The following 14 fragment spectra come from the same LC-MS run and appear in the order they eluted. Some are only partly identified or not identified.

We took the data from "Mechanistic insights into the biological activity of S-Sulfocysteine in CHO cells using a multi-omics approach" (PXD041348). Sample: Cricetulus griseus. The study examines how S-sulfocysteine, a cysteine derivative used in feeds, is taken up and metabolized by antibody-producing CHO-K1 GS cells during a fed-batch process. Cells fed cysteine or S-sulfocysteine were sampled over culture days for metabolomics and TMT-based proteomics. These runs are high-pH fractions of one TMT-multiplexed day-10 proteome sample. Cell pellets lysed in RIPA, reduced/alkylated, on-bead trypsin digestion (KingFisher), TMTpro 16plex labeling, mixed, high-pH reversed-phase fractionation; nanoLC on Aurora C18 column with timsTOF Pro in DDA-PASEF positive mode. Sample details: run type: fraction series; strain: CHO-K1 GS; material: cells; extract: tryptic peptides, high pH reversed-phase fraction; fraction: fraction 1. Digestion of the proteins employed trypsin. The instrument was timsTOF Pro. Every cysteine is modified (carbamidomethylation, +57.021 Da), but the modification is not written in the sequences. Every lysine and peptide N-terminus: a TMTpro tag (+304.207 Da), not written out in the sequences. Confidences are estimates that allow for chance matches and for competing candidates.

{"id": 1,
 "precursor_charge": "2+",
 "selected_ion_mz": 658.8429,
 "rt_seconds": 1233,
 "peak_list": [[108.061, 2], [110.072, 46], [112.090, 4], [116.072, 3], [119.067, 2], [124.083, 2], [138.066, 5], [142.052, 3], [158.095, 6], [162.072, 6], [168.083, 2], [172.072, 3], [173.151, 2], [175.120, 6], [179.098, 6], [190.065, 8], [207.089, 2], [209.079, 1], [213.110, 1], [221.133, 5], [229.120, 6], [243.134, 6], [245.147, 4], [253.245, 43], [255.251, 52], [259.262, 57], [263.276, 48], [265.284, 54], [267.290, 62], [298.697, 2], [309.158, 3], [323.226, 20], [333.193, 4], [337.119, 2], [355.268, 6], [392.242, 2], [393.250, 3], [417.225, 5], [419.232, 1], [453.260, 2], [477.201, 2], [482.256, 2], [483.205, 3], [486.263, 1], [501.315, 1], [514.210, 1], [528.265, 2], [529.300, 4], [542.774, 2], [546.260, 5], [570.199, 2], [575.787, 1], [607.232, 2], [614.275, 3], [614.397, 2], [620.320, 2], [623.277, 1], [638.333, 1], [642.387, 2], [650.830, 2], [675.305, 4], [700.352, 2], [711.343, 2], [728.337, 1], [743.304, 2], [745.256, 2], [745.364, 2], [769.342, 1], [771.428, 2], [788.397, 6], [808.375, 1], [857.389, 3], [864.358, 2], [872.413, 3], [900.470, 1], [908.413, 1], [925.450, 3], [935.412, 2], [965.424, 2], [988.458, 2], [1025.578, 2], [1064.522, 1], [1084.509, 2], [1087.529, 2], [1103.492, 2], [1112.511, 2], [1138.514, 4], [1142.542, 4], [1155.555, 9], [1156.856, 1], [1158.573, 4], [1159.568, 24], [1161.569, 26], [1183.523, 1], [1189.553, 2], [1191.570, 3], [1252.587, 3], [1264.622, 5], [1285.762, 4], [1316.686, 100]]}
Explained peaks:
y1 +R: 175.120
y3 +NQ: 417.225
y4 +E: 546.260
y5 +E: 675.305
y6 +I: 788.397
y7 +H: 925.450
b1 +S: 392.242
b2 +H: 529.300
b3 +I: 642.387
b4 +E: 771.428
b5 +E: 900.470
y1-NH3: 158.095
y7-NH3: 908.413
a2: 501.315
a3: 614.397
precursor: 1316.686
imm(H): 110.072
Hits:
- SHIEENQR (90%)
Modifications: only the fixed ones
Theoretical neutral mass: 1315.6805 Da
Bonds covered: 6 of 7
Measured neutral mass: 1315.671 Da

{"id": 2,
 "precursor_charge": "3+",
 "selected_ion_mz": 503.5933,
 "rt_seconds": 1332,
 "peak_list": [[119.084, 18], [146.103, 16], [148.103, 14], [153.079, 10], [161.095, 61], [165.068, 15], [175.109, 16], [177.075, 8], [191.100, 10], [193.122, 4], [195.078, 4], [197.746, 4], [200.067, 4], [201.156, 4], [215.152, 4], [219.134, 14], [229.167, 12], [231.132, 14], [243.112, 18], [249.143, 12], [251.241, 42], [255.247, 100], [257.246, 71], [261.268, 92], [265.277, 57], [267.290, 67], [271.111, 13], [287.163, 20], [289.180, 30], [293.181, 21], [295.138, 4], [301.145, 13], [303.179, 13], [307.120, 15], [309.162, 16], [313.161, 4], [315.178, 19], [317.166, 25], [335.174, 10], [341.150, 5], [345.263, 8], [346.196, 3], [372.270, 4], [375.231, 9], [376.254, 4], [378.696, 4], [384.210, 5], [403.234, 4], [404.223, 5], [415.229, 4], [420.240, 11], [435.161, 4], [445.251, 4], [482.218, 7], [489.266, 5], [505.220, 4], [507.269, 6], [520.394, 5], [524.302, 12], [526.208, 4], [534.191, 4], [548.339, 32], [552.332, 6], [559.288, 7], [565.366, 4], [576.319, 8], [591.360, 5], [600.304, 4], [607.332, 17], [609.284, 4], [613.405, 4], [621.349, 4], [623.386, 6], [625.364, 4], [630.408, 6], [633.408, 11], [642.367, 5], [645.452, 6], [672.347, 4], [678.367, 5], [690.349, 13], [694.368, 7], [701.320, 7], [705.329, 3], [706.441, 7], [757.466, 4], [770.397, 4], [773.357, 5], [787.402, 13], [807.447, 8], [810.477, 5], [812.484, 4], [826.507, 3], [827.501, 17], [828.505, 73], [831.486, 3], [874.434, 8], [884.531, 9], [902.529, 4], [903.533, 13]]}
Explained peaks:
y2 +QR: 303.179
y3 +T: 404.223
y6 +NTA: 690.349
y7 +P: 787.402
y8 +S: 874.434
b1 +D: 420.240
b2 +S: 507.269
b2-H2O: 489.266
b4-NH3: 705.329
a3: 607.332
Hits:
- DSQSPNTATQR (90%)
Modifications: only the fixed ones
Theoretical neutral mass: 1507.7551 Da
Bonds covered: 7 of 10
Measured neutral mass: 1507.758 Da

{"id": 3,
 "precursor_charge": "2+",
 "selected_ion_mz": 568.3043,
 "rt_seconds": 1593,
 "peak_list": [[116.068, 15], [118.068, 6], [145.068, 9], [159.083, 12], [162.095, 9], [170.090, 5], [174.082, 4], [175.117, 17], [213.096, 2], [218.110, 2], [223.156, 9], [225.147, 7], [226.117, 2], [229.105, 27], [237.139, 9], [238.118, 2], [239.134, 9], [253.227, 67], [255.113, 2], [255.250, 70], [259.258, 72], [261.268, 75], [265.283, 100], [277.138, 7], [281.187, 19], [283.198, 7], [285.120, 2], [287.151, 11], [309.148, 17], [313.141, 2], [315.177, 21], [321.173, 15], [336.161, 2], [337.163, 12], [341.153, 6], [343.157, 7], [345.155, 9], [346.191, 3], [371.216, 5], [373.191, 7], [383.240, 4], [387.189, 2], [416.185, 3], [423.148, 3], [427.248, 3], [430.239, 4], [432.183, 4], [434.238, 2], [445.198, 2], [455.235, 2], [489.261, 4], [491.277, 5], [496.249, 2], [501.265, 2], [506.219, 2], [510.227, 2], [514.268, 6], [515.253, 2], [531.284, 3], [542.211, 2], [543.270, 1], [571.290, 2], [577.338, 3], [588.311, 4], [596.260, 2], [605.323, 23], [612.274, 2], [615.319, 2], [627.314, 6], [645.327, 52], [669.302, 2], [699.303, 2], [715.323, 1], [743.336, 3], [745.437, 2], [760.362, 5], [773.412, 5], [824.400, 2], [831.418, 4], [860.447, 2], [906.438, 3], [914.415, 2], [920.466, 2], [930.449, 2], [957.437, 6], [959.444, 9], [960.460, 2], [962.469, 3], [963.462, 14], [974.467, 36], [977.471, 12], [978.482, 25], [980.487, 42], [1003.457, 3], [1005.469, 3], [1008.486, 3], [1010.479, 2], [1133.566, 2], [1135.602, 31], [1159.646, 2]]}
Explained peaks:
y1 +R: 175.117
y4 +AST: 434.238
y5 +P: 531.284
y6 +G: 588.311
y7 +G: 645.327
y8 +D: 760.362
b2 +AD: 491.277
b4 +GG: 605.323
b6 +PA: 773.412
b7 +S: 860.447
y5-NH3: 514.268
y6-NH3: 571.290
y7-H2O: 627.314
y8-NH3: 743.336
precursor: 1135.602
Hits:
- ADGGPASTR (90%)
Modifications: only the fixed ones
Theoretical neutral mass: 1134.5954 Da
Bonds covered: 8 of 8
Measured neutral mass: 1134.594 Da

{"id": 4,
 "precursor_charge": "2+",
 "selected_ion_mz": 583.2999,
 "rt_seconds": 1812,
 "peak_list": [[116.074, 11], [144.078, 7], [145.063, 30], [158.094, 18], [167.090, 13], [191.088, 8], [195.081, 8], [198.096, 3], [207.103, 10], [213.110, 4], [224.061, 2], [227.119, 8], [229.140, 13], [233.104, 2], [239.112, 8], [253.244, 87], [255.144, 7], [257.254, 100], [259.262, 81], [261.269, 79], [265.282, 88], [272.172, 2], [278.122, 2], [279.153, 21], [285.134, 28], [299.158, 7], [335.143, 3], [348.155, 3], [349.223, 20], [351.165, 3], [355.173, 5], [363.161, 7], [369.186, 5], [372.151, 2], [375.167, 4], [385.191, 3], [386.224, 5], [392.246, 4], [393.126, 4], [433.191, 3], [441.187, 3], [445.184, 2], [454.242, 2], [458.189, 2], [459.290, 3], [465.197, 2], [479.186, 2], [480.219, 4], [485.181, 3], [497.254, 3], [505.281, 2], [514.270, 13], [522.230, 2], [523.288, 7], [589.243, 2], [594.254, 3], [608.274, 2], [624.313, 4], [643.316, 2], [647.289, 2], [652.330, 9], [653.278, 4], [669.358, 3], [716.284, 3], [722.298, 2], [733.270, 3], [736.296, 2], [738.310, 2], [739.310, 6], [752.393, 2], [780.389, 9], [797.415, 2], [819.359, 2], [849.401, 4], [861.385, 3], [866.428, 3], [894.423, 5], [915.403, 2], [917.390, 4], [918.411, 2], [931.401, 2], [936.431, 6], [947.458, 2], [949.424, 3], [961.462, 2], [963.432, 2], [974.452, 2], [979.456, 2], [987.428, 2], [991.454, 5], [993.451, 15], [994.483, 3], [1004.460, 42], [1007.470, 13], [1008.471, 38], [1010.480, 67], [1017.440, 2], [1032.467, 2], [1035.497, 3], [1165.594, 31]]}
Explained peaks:
y2 +PR: 272.172
y4 +QN: 514.270
y5 +E: 643.316
b1 +S: 392.246
b2 +M: 523.288
b3 +E: 652.330
b4 +Q: 780.389
b5 +N: 894.423
y1-NH3: 158.094
y2-NH3: 255.144
y3-NH3: 369.186
b2-H2O: 505.281
b6-NH3: 974.452
a4: 752.393
precursor: 1165.594
Hits:
- SMEQNPR (90%)
Modifications: only the fixed ones
Theoretical neutral mass: 1164.5882 Da
Bonds covered: 5 of 6
Measured neutral mass: 1164.585 Da

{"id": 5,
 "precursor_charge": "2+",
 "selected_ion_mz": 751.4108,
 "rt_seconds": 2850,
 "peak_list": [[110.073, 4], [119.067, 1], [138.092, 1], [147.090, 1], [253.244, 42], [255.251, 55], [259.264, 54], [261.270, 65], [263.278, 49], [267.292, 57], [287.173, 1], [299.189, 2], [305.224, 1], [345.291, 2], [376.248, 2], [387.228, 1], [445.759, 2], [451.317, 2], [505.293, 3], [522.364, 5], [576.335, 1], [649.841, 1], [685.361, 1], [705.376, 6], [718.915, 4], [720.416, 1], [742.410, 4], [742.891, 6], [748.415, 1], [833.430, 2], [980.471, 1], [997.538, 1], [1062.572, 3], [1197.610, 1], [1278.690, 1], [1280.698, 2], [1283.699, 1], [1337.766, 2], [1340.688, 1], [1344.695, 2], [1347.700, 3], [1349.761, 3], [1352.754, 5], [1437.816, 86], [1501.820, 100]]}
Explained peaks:
y1 +K: 451.317
y2 +A: 522.364
y6: 997.538
b1 +A: 376.248
b2 +E: 505.293
b3 +A: 576.335
b4 +E: 705.376
b5 +Q: 833.430
b6 +M(ox): 980.471
y7-CH4SO: 1062.572
precursor-H2O^2+: 742.410
precursor-NH3^2+: 742.891
precursor: 1501.820
Hits:
- AEAEQM(ox)AK (90%)
Modifications: oxidation on M6
Theoretical neutral mass: 1500.8103 Da
Bonds covered: 7 of 7
Measured neutral mass: 1500.807 Da

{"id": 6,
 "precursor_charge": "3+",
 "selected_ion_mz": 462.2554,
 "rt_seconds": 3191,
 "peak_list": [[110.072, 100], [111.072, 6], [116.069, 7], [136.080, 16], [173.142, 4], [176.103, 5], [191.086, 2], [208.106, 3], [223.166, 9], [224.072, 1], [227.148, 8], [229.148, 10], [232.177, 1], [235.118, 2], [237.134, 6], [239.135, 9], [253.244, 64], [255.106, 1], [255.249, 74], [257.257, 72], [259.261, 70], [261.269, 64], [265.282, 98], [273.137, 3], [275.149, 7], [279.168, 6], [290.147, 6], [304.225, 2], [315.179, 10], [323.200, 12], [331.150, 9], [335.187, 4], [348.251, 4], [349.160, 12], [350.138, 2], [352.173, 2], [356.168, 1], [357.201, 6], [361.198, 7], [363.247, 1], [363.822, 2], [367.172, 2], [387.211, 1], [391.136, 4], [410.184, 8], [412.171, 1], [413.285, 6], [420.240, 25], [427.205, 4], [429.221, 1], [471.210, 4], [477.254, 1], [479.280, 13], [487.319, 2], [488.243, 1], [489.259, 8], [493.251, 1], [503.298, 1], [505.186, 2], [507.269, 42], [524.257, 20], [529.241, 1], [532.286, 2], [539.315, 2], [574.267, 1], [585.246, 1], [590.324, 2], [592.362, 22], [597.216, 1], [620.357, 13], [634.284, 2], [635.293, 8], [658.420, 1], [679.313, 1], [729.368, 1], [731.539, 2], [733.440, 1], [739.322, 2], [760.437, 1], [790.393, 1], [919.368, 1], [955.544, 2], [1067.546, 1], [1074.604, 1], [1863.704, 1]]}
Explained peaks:
y2 +DR: 290.147
y3 +H: 427.205
y4 +P: 524.257
b1 +D: 420.240
b2 +S: 507.269
b3 +L: 620.357
b4 +I: 733.440
y5-NH3: 635.293
b2-H2O: 489.259
a2: 479.280
a3: 592.362
imm(H): 110.072
Hits:
- DSLIQPHDR (99%)
Modifications: only the fixed ones
Theoretical neutral mass: 1383.7431 Da
Bonds covered: 7 of 8
Measured neutral mass: 1383.744 Da

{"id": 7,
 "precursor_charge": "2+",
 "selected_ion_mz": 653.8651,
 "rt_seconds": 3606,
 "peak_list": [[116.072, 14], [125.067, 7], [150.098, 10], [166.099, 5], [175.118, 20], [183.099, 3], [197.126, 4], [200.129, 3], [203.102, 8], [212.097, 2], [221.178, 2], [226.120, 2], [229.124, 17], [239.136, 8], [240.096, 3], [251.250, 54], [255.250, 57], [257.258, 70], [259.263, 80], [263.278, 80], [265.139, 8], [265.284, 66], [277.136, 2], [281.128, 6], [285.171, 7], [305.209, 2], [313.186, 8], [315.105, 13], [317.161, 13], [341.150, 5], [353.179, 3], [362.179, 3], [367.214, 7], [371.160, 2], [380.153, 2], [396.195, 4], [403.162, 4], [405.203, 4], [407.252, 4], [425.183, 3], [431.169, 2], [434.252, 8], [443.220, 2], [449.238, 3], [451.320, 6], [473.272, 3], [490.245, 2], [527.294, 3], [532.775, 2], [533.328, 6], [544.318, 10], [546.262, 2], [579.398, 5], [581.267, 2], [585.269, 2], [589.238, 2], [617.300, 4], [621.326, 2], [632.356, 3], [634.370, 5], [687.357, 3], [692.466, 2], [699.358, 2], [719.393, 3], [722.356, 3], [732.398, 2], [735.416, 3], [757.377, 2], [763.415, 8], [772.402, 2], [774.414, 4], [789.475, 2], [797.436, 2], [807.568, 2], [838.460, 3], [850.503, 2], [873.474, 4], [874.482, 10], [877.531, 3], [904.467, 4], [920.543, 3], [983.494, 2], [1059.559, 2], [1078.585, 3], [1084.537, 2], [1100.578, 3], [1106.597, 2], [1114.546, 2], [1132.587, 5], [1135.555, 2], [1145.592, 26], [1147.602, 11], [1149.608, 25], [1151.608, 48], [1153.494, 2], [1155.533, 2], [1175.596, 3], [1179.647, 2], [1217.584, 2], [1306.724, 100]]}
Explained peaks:
y1 +R: 175.118
y4 +LQQ: 544.318
y6 +TE: 774.414
y7 +V: 873.474
b1 +E: 434.252
b2 +V: 533.328
b3 +T: 634.370
b4 +E: 763.415
y4-NH3: 527.294
y6-NH3: 757.377
a4: 735.416
precursor: 1306.724
Hits:
- EVTELQQR (90%)
Modifications: only the fixed ones
Theoretical neutral mass: 1305.7213 Da
Bonds covered: 5 of 7
Measured neutral mass: 1305.716 Da

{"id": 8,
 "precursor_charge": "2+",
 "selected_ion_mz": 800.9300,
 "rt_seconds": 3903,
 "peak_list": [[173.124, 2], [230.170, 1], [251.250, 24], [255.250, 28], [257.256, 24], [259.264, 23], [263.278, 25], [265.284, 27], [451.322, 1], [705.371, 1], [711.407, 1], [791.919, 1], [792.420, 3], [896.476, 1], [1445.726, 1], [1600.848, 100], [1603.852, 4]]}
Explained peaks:
y1 +K: 451.322
y3 +ME: 711.407
y5 +AN: 896.476
b4: 705.371
precursor-H2O^2+: 791.919
precursor-NH3^2+: 792.420
precursor: 1600.848
Hits:
- AAEEANMEK (90%)
Modifications: only the fixed ones
Theoretical neutral mass: 1599.8424 Da
Bonds covered: 3 of 8
Measured neutral mass: 1599.845 Da

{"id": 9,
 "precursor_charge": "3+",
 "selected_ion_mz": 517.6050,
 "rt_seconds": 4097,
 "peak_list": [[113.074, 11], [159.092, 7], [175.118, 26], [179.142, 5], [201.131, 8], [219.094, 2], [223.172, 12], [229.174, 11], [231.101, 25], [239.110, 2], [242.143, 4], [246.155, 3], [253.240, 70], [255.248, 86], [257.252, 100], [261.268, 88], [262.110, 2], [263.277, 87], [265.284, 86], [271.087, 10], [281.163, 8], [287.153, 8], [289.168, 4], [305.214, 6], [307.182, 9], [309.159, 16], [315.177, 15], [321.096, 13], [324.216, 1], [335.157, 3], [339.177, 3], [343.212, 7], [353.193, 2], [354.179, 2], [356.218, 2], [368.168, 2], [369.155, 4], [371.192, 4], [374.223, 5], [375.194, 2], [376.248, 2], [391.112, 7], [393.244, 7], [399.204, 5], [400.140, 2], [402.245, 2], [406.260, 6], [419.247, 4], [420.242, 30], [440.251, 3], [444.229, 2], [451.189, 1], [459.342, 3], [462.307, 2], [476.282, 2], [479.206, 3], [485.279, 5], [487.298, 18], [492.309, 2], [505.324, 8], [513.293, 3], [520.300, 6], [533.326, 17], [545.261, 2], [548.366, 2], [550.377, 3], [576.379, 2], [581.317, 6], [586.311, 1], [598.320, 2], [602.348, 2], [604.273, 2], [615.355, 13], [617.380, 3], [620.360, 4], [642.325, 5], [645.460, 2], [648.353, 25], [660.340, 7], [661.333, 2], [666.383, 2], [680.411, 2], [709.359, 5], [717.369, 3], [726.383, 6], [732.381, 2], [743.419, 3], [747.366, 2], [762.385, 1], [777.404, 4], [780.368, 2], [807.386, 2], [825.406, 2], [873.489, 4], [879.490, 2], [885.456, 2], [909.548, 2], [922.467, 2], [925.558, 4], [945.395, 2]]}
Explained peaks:
y1 +R: 175.118
y2 +A: 246.155
y4 +LQ: 487.298
y5 +Q: 615.355
y6 +Q: 743.419
b1 +D: 420.242
b2 +L: 533.326
b3 +D: 648.353
y5-NH3: 598.320
y6-NH3: 726.383
a2: 505.324
a3: 620.360
whole tag: 305.214
Hits:
- DLDCQQLQAR (90%)
Modifications: only the fixed ones
Theoretical neutral mass: 1549.7843 Da
Bonds covered: 8 of 9
Measured neutral mass: 1549.793 Da

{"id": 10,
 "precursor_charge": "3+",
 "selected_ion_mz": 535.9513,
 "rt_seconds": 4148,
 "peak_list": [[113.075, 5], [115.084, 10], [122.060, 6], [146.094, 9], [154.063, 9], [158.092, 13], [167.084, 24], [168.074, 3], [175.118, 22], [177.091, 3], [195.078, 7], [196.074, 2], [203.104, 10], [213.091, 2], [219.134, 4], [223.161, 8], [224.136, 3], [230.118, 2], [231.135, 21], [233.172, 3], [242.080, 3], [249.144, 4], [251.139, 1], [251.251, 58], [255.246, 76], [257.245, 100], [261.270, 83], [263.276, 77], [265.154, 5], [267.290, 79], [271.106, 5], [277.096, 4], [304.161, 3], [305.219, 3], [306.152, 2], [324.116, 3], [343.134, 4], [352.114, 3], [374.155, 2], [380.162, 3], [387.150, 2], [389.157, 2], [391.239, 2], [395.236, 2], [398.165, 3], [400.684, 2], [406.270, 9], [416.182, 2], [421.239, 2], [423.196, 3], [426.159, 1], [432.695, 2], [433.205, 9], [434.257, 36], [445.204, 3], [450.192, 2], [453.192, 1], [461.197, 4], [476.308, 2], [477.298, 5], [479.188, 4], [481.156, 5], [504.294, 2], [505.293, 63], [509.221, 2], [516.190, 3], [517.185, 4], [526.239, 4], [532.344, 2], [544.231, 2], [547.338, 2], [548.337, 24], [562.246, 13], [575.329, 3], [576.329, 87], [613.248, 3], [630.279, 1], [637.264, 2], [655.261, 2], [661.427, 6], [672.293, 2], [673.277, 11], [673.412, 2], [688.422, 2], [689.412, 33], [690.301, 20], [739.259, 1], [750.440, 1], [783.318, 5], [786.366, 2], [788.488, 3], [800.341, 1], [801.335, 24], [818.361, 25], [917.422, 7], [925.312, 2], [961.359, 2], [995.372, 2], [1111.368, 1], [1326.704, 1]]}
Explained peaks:
y1 +R: 175.118
y2 +E: 304.161
y3 +E: 433.205
y4 +E: 562.246
y5 +Q: 690.301
y6 +Q: 818.361
y7 +V: 917.422
b1 +E: 434.257
b2 +A: 505.293
b3 +A: 576.329
b4 +L: 689.412
b5 +V: 788.488
y1-NH3: 158.092
y3-NH3: 416.182
y4-H2O: 544.231
y5-H2O: 672.293
y5-NH3: 673.277
y6-H2O: 800.341
y6-NH3: 801.335
y6-H2O^2+: 400.684
a2: 477.298
a3: 548.337
int(QEE): 387.150
int(QEEE): 516.190
Hits:
- EAALVQQEEER (99%)
Modifications: only the fixed ones
Theoretical neutral mass: 1604.8331 Da
Bonds covered: 10 of 10
Measured neutral mass: 1604.832 Da

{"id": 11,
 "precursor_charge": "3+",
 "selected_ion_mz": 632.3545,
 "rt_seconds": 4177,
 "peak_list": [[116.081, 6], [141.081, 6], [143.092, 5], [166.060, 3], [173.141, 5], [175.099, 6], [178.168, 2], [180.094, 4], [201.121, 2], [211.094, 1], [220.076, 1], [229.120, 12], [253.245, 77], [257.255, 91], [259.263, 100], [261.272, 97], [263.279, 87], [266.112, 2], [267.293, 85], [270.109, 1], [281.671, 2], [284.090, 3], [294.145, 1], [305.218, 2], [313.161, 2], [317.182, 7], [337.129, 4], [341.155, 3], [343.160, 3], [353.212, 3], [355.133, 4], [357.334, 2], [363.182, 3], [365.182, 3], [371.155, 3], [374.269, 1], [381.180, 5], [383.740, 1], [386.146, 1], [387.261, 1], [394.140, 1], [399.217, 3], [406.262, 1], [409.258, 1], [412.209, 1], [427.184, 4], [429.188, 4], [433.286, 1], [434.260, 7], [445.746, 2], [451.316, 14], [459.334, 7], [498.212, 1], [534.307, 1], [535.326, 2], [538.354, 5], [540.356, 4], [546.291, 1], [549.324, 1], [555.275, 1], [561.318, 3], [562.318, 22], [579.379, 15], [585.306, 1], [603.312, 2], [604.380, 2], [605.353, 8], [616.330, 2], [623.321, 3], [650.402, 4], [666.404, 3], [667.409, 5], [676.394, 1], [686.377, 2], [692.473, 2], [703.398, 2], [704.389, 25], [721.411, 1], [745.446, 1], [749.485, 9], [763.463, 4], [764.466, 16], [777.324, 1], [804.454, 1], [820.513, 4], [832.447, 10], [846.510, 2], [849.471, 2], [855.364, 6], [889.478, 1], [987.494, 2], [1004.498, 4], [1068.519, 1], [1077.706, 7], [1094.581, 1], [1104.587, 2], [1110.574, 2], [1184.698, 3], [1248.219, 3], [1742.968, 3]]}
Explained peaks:
y1 +K: 451.316
y2 +Q: 579.379
y3 +L: 692.473
y4 +G: 749.485
y5 +A: 820.513
b1 +E: 434.260
b2 +Q: 562.318
b4 +AA: 704.389
b5 +Q: 832.447
b6 +G: 889.478
b7 +D: 1004.498
b3-NH3: 616.330
b4-H2O: 686.377
a1: 406.262
a3: 605.353
a4: 676.394
a5: 804.454
Hits:
- EQAAQGDAAGLQK (90%)
Modifications: only the fixed ones
Theoretical neutral mass: 1894.0405 Da
Bonds covered: 11 of 12
Measured neutral mass: 1894.042 Da

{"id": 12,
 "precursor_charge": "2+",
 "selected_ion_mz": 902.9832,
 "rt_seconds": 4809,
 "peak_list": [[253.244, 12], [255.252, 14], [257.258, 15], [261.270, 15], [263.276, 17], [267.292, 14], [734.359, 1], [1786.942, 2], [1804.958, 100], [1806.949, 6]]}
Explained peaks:
b4: 734.359
precursor: 1804.958
Hits:
- DAQDQYSLEK (60%)
Measured neutral mass: 1803.952 Da

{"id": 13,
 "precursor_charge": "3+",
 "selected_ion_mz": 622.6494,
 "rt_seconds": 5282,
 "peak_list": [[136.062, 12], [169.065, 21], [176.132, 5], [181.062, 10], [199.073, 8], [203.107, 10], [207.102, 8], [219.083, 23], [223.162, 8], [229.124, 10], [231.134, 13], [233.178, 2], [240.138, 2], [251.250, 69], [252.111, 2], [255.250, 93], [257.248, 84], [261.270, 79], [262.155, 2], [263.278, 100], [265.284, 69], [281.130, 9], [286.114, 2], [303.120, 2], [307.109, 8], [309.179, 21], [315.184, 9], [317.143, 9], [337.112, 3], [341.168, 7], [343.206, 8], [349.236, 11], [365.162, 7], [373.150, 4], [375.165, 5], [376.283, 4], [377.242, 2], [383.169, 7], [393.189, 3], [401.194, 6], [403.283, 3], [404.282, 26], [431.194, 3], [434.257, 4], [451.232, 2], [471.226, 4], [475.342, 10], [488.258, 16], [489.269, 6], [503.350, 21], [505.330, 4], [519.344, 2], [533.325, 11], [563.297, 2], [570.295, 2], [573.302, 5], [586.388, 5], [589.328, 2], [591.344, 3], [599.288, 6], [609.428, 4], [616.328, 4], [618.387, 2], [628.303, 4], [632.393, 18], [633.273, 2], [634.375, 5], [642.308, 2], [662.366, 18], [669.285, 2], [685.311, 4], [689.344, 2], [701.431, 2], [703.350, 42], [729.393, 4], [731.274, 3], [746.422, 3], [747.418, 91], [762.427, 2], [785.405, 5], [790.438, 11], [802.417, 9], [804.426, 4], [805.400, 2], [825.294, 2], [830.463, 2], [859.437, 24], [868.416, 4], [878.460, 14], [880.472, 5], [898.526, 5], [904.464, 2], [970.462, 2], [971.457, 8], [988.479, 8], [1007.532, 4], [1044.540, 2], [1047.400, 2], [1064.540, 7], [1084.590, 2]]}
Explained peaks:
y4: 488.258
y6 +SQ: 703.350
y7 +V: 802.417
y8 +G: 859.437
y9 +E: 988.479
b1 +V: 404.282
b2 +V: 503.350
b3 +E: 632.393
b4 +D: 747.418
b5 +M: 878.460
y4-NH3: 471.226
y5-NH3: 599.288
y9-H2O: 970.462
y9-NH3: 971.457
a1: 376.283
Hits:
- VVEDMEGVSQANQR (99%)
Modifications: only the fixed ones
Theoretical neutral mass: 1864.9274 Da
Bonds covered: 9 of 13
Measured neutral mass: 1864.926 Da

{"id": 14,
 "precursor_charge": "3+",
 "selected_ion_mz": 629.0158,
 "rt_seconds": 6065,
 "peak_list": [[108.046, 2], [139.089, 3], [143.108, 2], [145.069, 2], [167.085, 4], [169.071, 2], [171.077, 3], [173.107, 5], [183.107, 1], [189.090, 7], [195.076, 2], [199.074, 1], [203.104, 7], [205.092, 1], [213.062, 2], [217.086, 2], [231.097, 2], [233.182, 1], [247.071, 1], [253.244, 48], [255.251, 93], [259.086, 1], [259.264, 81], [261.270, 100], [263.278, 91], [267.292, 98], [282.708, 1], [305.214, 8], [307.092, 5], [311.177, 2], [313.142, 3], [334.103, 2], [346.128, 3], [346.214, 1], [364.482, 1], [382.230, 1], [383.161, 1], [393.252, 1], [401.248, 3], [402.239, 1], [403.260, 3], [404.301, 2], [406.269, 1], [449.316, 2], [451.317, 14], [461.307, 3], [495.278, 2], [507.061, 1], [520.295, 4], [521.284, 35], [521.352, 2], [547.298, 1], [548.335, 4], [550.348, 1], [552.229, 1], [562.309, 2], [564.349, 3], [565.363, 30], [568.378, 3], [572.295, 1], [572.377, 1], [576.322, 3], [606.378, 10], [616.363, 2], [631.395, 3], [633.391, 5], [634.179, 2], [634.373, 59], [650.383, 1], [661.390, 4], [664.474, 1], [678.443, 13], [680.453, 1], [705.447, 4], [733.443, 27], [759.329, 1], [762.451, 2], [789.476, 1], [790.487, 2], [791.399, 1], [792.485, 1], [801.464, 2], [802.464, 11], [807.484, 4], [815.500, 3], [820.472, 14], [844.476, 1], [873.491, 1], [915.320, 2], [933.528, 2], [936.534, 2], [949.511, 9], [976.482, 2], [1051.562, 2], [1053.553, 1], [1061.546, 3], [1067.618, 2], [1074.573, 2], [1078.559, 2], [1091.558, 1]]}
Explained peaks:
y1 +K: 451.317
y2 +N: 565.363
y3 +L: 678.443
y4 +E: 807.484
y5 +E: 936.534
b1 +T: 406.269
b2 +D: 521.284
b3 +L: 634.373
b4 +V: 733.443
b5 +S: 820.472
b6 +E: 949.511
b7 +E: 1078.559
y2-NH3: 548.335
y4-H2O: 789.476
b3-H2O: 616.363
b5-H2O: 802.464
a3: 606.378
a4: 705.447
whole tag: 305.214
Hits:
- TDLVSEEELNK (99%)
Modifications: only the fixed ones
Theoretical neutral mass: 1884.0337 Da
Bonds covered: 10 of 10
Measured neutral mass: 1884.026 Da